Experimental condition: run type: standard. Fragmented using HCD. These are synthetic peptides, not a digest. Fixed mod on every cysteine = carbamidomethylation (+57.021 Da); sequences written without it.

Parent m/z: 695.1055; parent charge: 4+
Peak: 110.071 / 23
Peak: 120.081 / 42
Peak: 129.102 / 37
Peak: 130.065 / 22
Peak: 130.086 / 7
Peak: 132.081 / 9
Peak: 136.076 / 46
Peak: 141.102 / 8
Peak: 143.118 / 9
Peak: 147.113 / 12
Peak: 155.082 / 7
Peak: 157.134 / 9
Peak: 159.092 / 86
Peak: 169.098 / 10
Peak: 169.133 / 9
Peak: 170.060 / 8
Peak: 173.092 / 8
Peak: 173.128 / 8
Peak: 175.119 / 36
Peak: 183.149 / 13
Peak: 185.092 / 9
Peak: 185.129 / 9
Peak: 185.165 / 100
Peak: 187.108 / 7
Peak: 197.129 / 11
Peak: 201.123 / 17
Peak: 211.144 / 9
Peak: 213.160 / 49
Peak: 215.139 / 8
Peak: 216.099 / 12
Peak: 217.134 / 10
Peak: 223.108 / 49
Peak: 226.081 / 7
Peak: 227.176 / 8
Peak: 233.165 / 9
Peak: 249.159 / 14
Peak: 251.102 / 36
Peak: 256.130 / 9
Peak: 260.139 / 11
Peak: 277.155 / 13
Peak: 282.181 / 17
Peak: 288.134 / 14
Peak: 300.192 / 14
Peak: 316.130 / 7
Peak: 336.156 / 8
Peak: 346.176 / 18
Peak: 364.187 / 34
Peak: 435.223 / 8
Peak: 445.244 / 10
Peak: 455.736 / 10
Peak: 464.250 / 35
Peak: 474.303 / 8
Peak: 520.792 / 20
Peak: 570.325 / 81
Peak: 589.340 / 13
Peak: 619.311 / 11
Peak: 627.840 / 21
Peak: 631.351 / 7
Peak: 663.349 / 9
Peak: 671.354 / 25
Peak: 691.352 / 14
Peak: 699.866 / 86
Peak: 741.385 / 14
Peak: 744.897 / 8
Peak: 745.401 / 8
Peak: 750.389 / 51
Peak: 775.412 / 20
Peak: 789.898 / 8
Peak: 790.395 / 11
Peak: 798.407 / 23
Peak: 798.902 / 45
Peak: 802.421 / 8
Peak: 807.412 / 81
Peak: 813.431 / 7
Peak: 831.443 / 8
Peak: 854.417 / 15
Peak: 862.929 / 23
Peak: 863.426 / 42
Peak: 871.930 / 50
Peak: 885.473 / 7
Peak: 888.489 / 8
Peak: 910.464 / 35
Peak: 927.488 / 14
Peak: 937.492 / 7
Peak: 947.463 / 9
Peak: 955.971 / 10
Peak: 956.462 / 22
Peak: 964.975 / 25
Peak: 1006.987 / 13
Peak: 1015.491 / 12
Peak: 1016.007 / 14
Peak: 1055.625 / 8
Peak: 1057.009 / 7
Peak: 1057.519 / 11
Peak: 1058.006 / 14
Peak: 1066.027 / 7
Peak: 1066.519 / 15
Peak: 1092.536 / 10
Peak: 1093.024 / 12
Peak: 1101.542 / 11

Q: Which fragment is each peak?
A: y1 = 175.12; y7 = 927.49; y7++ = 464.25; y8++ = 520.79; y9++ = 570.33; y10++ = 627.84; y11++ = 671.35; y12++ = 699.87; y13++ = 750.39; y14++ = 807.41; y15++ = 871.93; y16++ = 964.98; y17++ = 1015.49; y18++ = 1066.03; y19++ = 1101.54; b2 = 213.16; b3 = 300.19; y7-NH3 = 910.46; y7-NH3++ = 455.74; y12-NH3++ = 691.35; y13-H2O++ = 741.39; y14-H2O++ = 798.41; y14-NH3++ = 798.90; y15-H2O++ = 862.93; y15-NH3++ = 863.43; y16-H2O++ = 955.97; y16-NH3++ = 956.46; y17-NH3++ = 1006.99; y18-H2O++ = 1057.01; y19-H2O++ = 1092.54; y19-NH3++ = 1093.02; b3-H2O = 282.18; b4-H2O = 445.24; a2 = 185.17; int(AT-H2O) = 155.08; int(LA-CO) = 157.13; int(AT) = 173.09; int(LS-CO) = 173.13; int(LP-CO) = 183.15; int(LA) = 185.13; int(LS) = 201.12; int(LP) = 211.14; int(NT) = 216.10; int(SY-CO) = 223.11; int(YL-CO) = 249.16; int(SY) = 251.10; int(TW-CO) = 260.14; int(YL) = 277.16; int(TW) = 288.13; int(WE) = 316.13; int(LSY-H2O) = 346.18; int(LSY) = 364.19; int(SYLA) = 435.22; immonium H = 110.07; immonium F = 120.08; immonium Y = 136.08; immonium W = 159.09; y18-H2O++ 13C = 1057.52; y18++ 13C = 1066.52

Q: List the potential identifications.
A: VLSYLATTWENTGSDVLPFQHSRR
Confidence in the match: very high

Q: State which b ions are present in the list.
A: b2 and b3.